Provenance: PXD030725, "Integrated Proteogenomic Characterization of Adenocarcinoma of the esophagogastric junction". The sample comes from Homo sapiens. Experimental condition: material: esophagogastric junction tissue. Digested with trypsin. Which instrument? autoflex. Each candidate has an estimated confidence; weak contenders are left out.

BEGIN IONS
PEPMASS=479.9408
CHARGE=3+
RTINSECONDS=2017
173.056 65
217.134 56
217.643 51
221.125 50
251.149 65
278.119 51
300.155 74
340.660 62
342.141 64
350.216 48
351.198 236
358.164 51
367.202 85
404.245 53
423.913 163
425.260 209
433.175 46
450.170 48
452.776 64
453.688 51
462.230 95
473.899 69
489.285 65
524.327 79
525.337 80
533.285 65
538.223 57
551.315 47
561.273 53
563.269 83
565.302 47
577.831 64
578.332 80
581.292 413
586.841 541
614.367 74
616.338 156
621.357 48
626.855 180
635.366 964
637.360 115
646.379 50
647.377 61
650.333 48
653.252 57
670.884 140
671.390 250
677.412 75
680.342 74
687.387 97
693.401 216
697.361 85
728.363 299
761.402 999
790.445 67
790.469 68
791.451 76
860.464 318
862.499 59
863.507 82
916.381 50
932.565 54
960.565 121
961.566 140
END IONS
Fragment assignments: 551.315 y5, 586.841 y11 2+, 635.366 y12 2+, 423.913 y12 3+, 670.884 y13 2+, 577.831 y11-H2O 2+, 578.332 y11-NH3 2+, 626.855 y12-NH3 2+
Plausible peptides:
* PAPPLRPSAALGYK (85%)
Mods: none | Formula: C67H108N18O17 | Calculated mass: 1436.8140 Da | Error: -9.3 ppm | Share of listed intensity explained: 26% | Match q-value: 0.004 | Protein's organism: Homo sapiens | Residues whose order the peaks leave open: P4-A9, A10-K14